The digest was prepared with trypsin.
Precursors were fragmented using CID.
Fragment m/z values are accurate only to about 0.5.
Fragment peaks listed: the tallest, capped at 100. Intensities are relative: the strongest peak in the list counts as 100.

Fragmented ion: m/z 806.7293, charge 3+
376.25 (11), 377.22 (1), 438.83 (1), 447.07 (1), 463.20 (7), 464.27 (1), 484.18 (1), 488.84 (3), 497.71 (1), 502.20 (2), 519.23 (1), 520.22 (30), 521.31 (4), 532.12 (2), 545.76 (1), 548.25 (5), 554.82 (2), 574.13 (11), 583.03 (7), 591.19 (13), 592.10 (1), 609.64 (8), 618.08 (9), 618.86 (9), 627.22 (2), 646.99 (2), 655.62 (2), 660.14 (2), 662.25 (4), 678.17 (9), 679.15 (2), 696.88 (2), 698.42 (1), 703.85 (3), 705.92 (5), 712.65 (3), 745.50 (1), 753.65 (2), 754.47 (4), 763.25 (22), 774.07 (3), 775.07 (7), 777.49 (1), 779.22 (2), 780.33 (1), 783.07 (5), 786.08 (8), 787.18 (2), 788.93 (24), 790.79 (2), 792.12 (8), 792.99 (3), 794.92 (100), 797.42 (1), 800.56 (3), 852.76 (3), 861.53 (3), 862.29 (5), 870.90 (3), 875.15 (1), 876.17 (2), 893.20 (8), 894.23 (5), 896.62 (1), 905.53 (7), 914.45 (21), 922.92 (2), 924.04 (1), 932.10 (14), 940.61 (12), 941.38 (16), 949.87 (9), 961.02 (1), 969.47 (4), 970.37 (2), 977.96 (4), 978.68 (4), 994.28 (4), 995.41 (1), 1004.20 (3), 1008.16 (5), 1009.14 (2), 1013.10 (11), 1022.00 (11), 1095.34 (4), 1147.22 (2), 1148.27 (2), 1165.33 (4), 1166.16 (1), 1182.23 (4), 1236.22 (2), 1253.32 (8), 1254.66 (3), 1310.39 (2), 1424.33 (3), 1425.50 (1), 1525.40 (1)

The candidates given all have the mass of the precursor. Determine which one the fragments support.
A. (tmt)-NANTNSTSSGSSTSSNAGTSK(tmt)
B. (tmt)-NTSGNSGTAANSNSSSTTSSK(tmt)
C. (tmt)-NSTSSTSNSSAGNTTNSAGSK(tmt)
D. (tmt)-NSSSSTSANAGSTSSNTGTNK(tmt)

C, sequence (tmt)-NSTSSTSNSSAGNTTNSAGSK(tmt). Per candidate, the matched b and y ions number 6 for A, 7 for B, 26 for C and 5 for D.

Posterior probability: 99%
Peak labels:
| m/z | ion |
|---|---|
| 376.25 | y1 |
| 463.20 | y2 |
| 520.22 | y3 |
| 591.19 | y4 |
| 678.17 | y5 |
| 792.12 | y6 |
| 893.20 | y7 |
| 662.25 | y12²⁺ |
| 532.12 | b3 |
| 1008.16 | b8 |
| 1095.34 | b9 |
| 1182.23 | b10 |
| 1253.32 | b11 |
| 1310.39 | b12 |
| 1424.33 | b13 |
| 712.65 | b13²⁺ |
| 870.90 | b16²⁺ |
| 914.45 | b17²⁺ |
| 949.87 | b18²⁺ |
| 1022.00 | b20²⁺ |
| 502.20 | y3-H2O |
| 660.14 | y5-H2O |
| 618.08 | b11-H2O²⁺ |
| 940.61 | b18-H2O²⁺ |
| 574.13 | y4-NH3 or y10-H2O²⁺ |
| 763.25 | b14²⁺ or y14²⁺ |
| 377.22 | y1 iso1 |
| 464.27 | y2 iso1 |
| 521.31 | y3 iso1 |
| 592.10 | y4 iso1 |
| 679.15 | y5 iso1 |
| 792.99 | y6 iso1 |
| 1009.14 | b8 iso1 |
| 1425.50 | b13 iso1 |